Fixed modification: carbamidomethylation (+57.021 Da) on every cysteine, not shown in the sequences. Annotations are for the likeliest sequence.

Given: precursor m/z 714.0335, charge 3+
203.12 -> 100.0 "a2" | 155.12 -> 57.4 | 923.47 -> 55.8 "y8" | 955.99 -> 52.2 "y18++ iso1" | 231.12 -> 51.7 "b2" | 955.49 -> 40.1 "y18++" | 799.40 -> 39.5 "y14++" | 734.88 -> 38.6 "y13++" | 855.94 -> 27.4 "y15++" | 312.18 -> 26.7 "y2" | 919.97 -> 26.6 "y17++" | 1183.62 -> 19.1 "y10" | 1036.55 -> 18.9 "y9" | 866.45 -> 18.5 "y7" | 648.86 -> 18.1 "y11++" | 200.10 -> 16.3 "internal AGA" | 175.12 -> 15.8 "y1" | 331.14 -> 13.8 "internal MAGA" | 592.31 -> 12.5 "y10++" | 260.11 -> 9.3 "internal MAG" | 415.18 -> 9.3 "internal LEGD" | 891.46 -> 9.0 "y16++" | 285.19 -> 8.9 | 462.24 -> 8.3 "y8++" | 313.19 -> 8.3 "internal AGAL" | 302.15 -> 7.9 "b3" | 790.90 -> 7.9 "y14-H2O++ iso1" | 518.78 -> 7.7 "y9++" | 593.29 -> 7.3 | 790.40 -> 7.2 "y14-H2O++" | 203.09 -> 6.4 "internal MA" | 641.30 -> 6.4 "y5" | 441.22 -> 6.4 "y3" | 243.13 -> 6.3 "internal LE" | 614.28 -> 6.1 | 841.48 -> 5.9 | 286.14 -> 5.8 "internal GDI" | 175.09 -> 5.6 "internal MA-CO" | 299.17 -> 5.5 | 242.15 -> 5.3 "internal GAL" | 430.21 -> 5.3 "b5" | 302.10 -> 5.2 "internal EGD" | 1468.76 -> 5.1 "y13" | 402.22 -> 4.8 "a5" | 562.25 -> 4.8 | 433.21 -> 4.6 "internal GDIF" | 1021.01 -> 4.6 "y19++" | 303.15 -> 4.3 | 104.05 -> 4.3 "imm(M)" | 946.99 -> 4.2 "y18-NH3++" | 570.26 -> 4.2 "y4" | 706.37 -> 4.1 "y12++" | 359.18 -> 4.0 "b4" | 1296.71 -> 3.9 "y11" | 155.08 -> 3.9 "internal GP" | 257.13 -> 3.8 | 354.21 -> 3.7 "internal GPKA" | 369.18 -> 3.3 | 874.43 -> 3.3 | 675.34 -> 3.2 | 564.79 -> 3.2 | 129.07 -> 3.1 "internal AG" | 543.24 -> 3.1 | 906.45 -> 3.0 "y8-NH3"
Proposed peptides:
  VMAGALEGDIFIGPKAEEHR (confidence 50%)
  VMAGALEGDLFIGPKAEEHR (confidence 45%)

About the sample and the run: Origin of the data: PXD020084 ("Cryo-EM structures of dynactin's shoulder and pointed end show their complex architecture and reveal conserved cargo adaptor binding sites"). Derived from Homo sapiens. Sample details: run type: fraction series; material: purified dynactin complex from brain; treatment: BS3 crosslinking; dose: 1.5 mM BS3; time: 2 hours crosslinking at 4 °C; extract: peptide size exclusion crosslink enrichment; fraction: SEC fraction 10. The protein sample was treated with trypsin for digestion. Analysis was carried out on Orbitrap Fusion Lumos.